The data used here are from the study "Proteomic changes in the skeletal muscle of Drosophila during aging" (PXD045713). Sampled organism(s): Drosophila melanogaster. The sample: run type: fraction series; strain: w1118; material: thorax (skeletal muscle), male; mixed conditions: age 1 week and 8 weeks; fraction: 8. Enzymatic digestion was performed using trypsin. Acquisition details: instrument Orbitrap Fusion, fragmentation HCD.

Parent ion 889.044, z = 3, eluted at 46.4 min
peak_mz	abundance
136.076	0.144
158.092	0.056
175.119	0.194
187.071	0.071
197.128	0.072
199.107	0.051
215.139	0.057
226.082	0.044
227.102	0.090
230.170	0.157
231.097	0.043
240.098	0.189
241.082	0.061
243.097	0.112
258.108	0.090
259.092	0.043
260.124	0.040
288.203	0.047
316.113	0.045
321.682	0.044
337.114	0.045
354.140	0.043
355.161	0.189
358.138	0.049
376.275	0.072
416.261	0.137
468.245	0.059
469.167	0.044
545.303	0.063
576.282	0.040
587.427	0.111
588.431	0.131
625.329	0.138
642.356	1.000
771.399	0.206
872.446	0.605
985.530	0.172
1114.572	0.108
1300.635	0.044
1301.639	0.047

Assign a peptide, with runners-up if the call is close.
(+42.01)-AEQNDSNGNYDDGEEITEPEQLR
ID confidence: near certain, 99%

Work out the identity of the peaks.
y5 642.356
y7 872.446
y6 771.399
y1 175.119
int. EQ-18 240.098
int. PEQ 355.161
y8 985.530
imm. Y 136.076
y5-17 625.329
y3 416.261
b2 243.097
y9 1114.572
int. EQ 258.108
int. EP 227.102
int. IT-18 197.128
int. GE 187.071
y4 545.303
int. EE-18 241.082
int. PEQL 468.245
int. IT 215.139
y1-17 158.092
int. EP-28 199.107
int. QND 358.138
y11 13C 1301.639
y2 288.203
int. GEE 316.113
y5^2+ 321.682
y11 1300.635
int. EE 259.092
int. TE 231.097

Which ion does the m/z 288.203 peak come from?
The signal at m/z 288.203 corresponds to y2, namely the last 2 residues (LR), charge 1+.